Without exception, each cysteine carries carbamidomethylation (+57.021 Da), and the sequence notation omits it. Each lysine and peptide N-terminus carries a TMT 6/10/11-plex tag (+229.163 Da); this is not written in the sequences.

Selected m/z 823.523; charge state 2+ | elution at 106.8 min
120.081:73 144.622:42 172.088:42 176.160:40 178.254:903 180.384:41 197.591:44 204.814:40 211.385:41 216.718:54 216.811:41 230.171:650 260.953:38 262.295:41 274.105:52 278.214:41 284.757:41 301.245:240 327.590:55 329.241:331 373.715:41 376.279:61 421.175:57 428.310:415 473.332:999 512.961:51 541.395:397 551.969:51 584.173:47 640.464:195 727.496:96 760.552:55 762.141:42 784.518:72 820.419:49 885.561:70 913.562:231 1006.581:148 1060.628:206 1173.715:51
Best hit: VVLVSGEFIPK (prob. 99%)
PTMs: only the fixed ones; Bond coverage: 10 of 10; Protein match: 2-succinylbenzoate--CoA ligase (menE, B8FTZ1); Organism: Desulfitobacterium hafniense; Precursor neutral mass: 1645.031 Da; Order not shown by the fragments: none
What each peak is:
376.279  y1
473.332  y2
1006.581  y7
329.241  b1
428.310  b2
541.395  b3
640.464  b4
727.496  b5
784.518  b6
913.562  b7
1060.628  b8
1173.715  b9
301.245  a1
885.561  a7
274.105  internal-SGE
421.175  internal-SGEF
120.081  F immonium
230.171  cleaved tag

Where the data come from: Sample species: Desulfitobacterium hafniense DCB-2. Recorded for this sample: strain: DCB-2; material: cells; extract: OFF-Gel peptide fraction; fraction: 07. Protein digestion was performed with trypsin. Fragmentation: HCD; instrument: Orbitrap Fusion Lumos.